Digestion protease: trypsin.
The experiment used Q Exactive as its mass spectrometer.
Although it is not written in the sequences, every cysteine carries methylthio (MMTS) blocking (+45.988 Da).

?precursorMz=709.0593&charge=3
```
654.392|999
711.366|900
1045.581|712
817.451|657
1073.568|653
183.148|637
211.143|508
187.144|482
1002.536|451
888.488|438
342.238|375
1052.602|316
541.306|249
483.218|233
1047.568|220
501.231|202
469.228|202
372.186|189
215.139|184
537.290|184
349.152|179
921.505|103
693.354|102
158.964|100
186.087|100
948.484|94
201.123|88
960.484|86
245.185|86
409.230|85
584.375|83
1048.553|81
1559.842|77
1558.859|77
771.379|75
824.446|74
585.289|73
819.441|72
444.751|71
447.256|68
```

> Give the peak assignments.
y2 = 245.185, y3 = 342.238, y4 = 584.375, y8 = 1052.602, b5 = 541.306, b6 = 654.392, b7 = 817.451, b7^2 = 409.230, b8 = 888.488, b8^2 = 444.751, b9 = 1002.536, b10 = 1073.568, b10^2 = 537.290, y6-H2O = 824.446, a10 = 1045.581, int. PI-CO = 183.148, int. AN = 186.087, int. TV = 201.123, int. PI = 211.143, int. YAN = 349.152, int. EK[GG] = 372.186, int. VIYA = 447.256, int. PIEE = 469.228, int. EEK[GG]-H2O = 483.218, int. EEK[GG] = 501.231, int. PIEEK[GG] = 711.366

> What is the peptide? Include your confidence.
  SRPTVIYANAPIEEK[GG]PLI (0.90)

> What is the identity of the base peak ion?
m/z 654.392, ion b6, the first 6 residues (SRPTVI), charge 1+.

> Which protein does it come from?
Protein PUN1 (PUN1, Q06991), residues 246 to 263.

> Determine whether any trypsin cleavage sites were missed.
No missed cleavages.

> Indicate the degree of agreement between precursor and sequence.
Taking 709.0599 as the calculated m/z, the error equals -0.9 ppm.